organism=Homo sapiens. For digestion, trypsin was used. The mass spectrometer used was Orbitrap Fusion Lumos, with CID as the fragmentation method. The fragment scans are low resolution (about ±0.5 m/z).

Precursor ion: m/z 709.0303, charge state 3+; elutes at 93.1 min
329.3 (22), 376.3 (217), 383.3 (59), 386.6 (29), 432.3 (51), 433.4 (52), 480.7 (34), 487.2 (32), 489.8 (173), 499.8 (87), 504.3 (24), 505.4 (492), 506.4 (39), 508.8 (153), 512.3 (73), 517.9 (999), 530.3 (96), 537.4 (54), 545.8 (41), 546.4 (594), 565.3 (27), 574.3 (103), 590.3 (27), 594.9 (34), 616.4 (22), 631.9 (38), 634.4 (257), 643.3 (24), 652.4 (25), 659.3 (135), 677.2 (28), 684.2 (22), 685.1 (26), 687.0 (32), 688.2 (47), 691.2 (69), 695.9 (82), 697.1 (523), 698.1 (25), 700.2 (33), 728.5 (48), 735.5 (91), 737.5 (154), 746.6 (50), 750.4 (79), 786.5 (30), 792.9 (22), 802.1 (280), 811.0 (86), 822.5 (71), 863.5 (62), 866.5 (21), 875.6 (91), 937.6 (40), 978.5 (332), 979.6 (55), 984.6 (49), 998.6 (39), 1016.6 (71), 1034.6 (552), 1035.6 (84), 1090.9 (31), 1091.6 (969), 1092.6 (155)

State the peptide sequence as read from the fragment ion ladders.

Precursor m/z = 709.0303, charge = 3+, neutral mass = 2124.069 Da.

The y series goes from the C-terminus, and its starting value is water plus a proton (19.018):
y1 376.3: +357.3 = K(+229.16)
y2 505.4: +129.1 = E
y3 634.4: +129.0 = E
y4 735.5: +101.1 = T
y5 822.5: +87.0 = S
y6 937.6: +115.1 = D
y7 1034.6: +97.0 = P
What is left from the last y ion to MH+: 1090.5 = unidentified residues

b series, read from the N-terminus, starting from a proton (1.007):
b1 329.3: +328.3 = V with the terminal +229.16
b? 590.3: +261.0 = a gap that may be C(+57.02) + T, or F + N, or M(+15.99) + N (this step gives no order)
b? 750.4: +160.1 = C(+57.02)
b? 863.5: +113.1 = L/I
b? 978.5: +115.0 = D
b? 1091.6: +113.1 = L/I

Combined: (tmt)-V{261.0}C(cam)LDLPDSTEEK(tmt). These steps give only the mass of each gap. Leu and Ile weigh the same, so both are written L.

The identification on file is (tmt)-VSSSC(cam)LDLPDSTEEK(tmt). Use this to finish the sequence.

261.0 = SSS (calculated 261.096)
Peptide mass: 2124.066 Da (calculated).

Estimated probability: 99%
Assignments: 376.3 -> y1 | 505.4 -> y2 | 634.4 -> y3 | 735.5 -> y4 | 822.5 -> y5 | 937.6 -> y6 | 1034.6 -> y7 | 517.9 -> y7^2+ | 574.3 -> y8^2+ | 631.9 -> y9^2+ | 329.3 -> b1 | 590.3 -> b4 | 750.4 -> b5 | 863.5 -> b6 | 978.5 -> b7 | 489.8 -> b7^2+ | 1091.6 -> b8 | 546.4 -> b8^2+ | 594.9 -> b9^2+ | 652.4 -> b10^2+ | 695.9 -> b11^2+ | 811.0 -> b13^2+ | 875.6 -> b14^2+ | 616.4 -> y3-18 | 1016.6 -> y7-18 | 508.8 -> y7-18^2+ | 737.5 -> b12-18^2+ | 802.1 -> b13-18^2+ | 506.4 -> y2 iso1 | 979.6 -> b7 iso1 | 1035.6 -> y7 iso1 | 1092.6 -> b8 iso1